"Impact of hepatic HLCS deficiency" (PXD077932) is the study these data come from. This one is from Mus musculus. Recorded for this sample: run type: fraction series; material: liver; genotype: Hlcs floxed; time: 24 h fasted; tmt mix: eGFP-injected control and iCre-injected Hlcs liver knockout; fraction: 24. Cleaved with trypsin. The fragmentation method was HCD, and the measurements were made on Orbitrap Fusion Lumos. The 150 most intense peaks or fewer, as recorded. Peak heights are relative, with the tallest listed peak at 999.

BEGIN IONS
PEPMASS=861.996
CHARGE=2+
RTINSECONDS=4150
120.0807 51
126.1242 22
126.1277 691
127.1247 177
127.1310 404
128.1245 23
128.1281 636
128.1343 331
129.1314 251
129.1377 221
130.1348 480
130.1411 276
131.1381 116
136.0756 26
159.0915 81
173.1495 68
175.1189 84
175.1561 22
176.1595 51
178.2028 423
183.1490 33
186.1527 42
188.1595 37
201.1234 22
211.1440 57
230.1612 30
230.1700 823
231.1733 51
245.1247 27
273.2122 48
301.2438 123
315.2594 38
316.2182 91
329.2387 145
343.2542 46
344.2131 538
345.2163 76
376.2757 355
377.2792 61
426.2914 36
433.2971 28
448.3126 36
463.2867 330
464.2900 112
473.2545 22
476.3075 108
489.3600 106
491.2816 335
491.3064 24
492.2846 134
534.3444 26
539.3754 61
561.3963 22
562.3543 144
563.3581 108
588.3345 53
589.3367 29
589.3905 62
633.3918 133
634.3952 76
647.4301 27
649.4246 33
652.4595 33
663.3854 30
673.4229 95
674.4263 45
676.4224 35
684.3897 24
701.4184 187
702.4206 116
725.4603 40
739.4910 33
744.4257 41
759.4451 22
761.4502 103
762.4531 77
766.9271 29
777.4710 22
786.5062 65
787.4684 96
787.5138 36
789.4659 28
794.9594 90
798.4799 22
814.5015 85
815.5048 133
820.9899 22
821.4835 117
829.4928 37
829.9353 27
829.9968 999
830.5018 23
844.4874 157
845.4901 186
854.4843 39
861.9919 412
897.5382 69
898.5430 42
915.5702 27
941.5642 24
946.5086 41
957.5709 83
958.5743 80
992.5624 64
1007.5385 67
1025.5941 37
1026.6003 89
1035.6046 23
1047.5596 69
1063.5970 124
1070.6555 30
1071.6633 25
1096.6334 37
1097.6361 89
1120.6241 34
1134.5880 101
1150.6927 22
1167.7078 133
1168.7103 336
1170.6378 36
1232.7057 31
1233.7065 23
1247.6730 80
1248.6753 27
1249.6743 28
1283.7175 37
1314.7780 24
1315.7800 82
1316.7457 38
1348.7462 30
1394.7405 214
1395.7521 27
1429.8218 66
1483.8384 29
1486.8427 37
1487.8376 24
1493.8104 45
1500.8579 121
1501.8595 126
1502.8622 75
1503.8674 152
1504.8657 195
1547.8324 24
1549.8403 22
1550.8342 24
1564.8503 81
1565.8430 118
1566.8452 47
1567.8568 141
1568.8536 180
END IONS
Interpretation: (tmt)-VFLSTTGGAWVISR
Confidence: 90%
Modified residues: a TMT 6/10/11-plex tag on the N-terminus | Elemental formula: C77[13C]4H128N19[15N]O21 | Calculated mass: 1721.9667 Da | Bonds covered: 10 of 13 | From protein: Flavin-containing monooxygenase 1 (Fmo1, P50285)
Peak annotations: y1 at 175.1189, y9 at 946.5086, y10 at 1047.5596, y11 at 1134.5880, y12 at 1247.6730, y13 at 1394.7405, b1 at 329.2387, b2 at 476.3075, b3 at 589.3905, b4 at 676.4224, b5 at 777.4710, b8 at 992.5624, b9 at 1063.5970, b10 at 1249.6743, b11 at 1348.7462, y2-NH3 at 245.1247, a1 at 301.2438, a2 at 448.3126, a3 at 561.3963, a9 at 1035.6046, precursor++ at 861.9919, imm F at 120.0807, imm W at 159.0915, intact tag at 230.1700, reporter at 126.1242, reporter at 126.1277, reporter at 127.1247, reporter at 127.1310, reporter at 128.1245, reporter at 128.1281, reporter at 128.1343, reporter at 129.1314, reporter at 129.1377, reporter at 130.1348, reporter at 130.1411, reporter at 131.1381, intact tag isotope at 231.1733, y12 isotope at 1248.6753, y13 isotope at 1395.7521